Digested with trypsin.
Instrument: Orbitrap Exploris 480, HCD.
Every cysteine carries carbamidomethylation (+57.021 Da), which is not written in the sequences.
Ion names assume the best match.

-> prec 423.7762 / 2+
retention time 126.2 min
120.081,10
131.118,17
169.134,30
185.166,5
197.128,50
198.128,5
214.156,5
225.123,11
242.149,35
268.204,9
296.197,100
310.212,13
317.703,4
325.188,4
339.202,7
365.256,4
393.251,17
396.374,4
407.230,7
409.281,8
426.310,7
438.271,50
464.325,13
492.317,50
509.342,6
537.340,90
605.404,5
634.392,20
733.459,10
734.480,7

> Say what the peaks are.
393.251	y3
492.317	y4
605.404	y5
242.149	b2
225.123	b2-NH3
214.156	a2
120.081	imm. F

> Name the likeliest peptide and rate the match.
QLLVFVK
Posterior probability: 90%

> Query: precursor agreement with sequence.
Calculated m/z 423.7760 implies an error of +0.4 ppm.